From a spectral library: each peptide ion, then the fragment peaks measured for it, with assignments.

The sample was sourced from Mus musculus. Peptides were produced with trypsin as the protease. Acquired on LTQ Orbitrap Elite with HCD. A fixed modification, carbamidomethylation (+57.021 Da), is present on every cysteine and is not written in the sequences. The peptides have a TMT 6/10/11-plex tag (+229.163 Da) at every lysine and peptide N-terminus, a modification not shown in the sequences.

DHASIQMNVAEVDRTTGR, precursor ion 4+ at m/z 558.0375
101.071	32	imm Q
102.055	9	imm E
104.053	18	imm M
110.071	30	imm H
112.087	15	imm R-NH3
158.092	11	y1-NH3
167.081	22	?
173.129	19	internal SI-CO
175.119	35	y1
184.108	10	?
186.124	24	internal NV-CO
201.123	8	internal SI
214.118	10	internal NV
227.635	64	?
230.171	49	tag ion
232.112	10	?
241.632	69	b2(2+)
246.091	21	internal MN
263.153	12	?
277.151	53	b3(2+)
295.672	32	y5(2+)
297.663	11	?
306.669	11	?
311.661	51	b4-H2O(2+)
320.667	64	b4(2+)
333.189	8	y3
345.198	53	b1
354.206	10	?
357.123	20	?
363.211	9	?
385.721	11	?
402.721	18	y7(2+)
410.295	18	?
434.235	20	y4
441.240	10	b6(2+)
454.263	22	a2
482.256	100	b2
502.759	30	y9(2+)
525.296	13	a3
537.361	8	?
552.295	29	y10(2+)
553.291	39	b3
573.306	15	y5-NH3
590.338	8	y5
600.802	8	y11-NH3(2+)
601.305	8	y11-NH3(2+) iso1
609.315	34	y11(2+)
612.334	12	a4
614.800	11	?
622.315	32	b4-H2O
640.327	62	b4
674.837	43	y12(2+)
688.336	19	y6-NH3
692.108	10	?
725.415	8	a5
730.353	38	y13-NH3(2+)
730.845	12	?
738.861	27	y13(2+)
753.414	16	b5
787.405	17	y7-NH3
848.420	11	?
916.443	25	y8-NH3
987.487	39	y9-NH3
1086.542	10	?
ID confidence: 0.99

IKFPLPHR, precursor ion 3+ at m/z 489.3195
110.072	47	imm H
112.087	8	imm R-NH3
116.071	7	?
120.081	13	imm F
158.093	12	y1-NH3
159.134	4	?
166.062	10	?
175.119	77	y1
176.160	6	?
183.150	8	internal PL-CO
188.160	8	?
207.125	14	internal PH-CO
211.145	4	internal PL
213.637	5	?
230.171	100	tag ion
235.120	25	internal PH
252.146	12	?
295.152	18	y2-NH3
312.179	5	y2
315.260	18	a1
330.271	6	?
336.764	7	?
343.255	19	b1
349.199	9	?
350.761	25	b2(2+)
376.277	10	?
386.261	6	?
392.205	32	y3-NH3
409.231	24	y3
410.300	28	?
423.794	4	?
424.295	60	b3(2+)
454.263	7	?
456.340	8	?
458.825	5	?
472.823	6	b4(2+)
492.344	4	?
492.844	6	?
505.341	5	?
515.366	30	?
522.317	4	y4
529.364	32	b5(2+)
543.388	8	?
545.396	5	?
562.355	8	y7(2+)
587.383	6	?
602.340	4	y5-NH3
618.893	6	?
619.370	23	y5
646.405	5	?
654.413	15	?
654.914	28	?
689.446	5	?
690.456	6	?
716.420	8	?
766.438	8	y6
872.596	5	?
899.591	4	?
900.593	4	?
966.573	4	?
1149.691	12	?
1151.691	18	?
1155.714	8	?
1157.712	7	?
ID confidence: 0.99